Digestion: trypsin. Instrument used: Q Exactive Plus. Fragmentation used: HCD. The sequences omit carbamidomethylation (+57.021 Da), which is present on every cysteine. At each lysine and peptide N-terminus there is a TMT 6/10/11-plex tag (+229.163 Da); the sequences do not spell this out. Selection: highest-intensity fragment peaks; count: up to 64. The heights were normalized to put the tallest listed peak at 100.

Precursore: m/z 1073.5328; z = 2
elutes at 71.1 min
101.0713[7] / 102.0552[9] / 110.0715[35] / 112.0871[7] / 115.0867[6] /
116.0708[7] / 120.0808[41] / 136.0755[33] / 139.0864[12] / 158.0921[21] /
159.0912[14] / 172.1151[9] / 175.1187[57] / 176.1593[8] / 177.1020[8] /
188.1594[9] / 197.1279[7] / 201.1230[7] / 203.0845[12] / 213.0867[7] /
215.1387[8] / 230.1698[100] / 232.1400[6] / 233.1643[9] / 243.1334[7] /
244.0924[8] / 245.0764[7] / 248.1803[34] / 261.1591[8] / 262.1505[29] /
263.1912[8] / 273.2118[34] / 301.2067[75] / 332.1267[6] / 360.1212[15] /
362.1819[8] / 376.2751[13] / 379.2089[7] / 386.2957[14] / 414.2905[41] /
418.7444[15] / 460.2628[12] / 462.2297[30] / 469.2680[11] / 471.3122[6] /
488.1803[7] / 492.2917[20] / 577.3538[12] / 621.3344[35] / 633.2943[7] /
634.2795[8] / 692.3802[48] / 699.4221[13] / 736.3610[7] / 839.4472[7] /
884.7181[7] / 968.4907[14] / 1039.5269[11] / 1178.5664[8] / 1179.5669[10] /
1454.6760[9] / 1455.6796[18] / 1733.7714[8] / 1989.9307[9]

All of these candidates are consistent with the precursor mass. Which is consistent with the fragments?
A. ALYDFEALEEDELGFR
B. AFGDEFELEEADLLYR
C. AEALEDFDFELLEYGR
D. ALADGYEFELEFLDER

Answer A: ALYDFEALEEDELGFR.

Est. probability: 0.90
Peak identities:
  230.1698 whole tag
  301.2067 b1
  175.1187 y1
  692.3802 b4
  414.2905 b2
  120.0808 Imm-F
  621.3344 y5
  273.2118 a1
  136.0755 Imm-Y
  158.0921 y1-17
  492.2917 y4
  386.2957 a2
  968.4907 b6
  577.3538 b3
  1039.5269 b7
  1179.5669 y10 M+1
  102.0552 Imm-E
  1454.6760 y12
  215.1387 LE-28 internal
  362.1819 y3-17
  1178.5664 y10
  736.3610 y6
  243.1334 LE internal
  839.4472 b5
  112.0871 Imm-R-17
  245.0764 ED internal
  379.2089 y3